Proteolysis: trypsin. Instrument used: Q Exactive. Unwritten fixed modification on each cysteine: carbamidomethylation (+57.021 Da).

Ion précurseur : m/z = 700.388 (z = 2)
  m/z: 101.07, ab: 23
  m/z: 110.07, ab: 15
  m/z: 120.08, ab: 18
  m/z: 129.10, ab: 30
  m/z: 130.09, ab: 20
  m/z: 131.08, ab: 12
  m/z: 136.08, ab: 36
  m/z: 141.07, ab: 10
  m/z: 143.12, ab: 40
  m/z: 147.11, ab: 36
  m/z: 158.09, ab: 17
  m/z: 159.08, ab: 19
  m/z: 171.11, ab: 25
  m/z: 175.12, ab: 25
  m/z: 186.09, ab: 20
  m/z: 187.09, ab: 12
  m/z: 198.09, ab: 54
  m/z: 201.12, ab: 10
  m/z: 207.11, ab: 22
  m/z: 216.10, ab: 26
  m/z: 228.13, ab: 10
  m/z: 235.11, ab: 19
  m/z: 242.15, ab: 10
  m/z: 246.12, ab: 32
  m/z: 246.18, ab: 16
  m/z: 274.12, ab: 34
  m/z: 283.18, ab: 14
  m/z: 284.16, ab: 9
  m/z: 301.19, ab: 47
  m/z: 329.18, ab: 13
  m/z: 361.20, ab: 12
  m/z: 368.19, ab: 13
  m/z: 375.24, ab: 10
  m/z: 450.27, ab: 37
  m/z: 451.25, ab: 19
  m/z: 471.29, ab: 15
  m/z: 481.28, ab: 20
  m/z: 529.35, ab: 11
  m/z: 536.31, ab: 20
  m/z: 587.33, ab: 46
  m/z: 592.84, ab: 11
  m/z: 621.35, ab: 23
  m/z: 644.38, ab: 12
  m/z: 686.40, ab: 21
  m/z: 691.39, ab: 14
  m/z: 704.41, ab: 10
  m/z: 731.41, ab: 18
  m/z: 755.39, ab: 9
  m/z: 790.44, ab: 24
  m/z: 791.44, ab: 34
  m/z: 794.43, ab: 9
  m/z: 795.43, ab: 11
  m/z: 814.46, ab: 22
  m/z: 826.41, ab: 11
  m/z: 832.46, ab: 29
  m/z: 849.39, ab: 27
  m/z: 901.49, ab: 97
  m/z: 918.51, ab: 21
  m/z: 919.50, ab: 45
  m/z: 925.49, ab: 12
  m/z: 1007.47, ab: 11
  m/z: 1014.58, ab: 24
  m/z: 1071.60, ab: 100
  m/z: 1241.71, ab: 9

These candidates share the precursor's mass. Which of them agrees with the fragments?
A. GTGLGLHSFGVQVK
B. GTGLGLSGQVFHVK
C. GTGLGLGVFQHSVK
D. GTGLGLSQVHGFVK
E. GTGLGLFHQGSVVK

D
Matched b and y ions: 13 for A, 14 for B, 13 for C, 16 for D and 13 for E.

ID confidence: very strong
Assigned peaks:
ion	m/z
y1	147.11
y2	246.18
y4	450.27
y5	587.33
y6	686.40
y7	814.46
y8	901.49
y8++	451.25
y9	1014.58
y10	1071.60
y10++	536.31
y11++	592.84
y12++	621.35
b2	159.08
b3	216.10
b4	329.18
y1-H2O	129.10
y1-NH3	130.09
y3-H2O	375.24
b2-H2O	141.07
b3-H2O	198.09
b5-H2O	368.19
b6-H2O	481.28
b9-H2O	795.43
a2	131.08
a4	301.19
p-H2O++	691.39
internal GL-CO	143.12
internal GL	171.11
internal LS	201.12
internal QV	228.13
imm. Q	101.07
imm. H	110.07
imm. F	120.08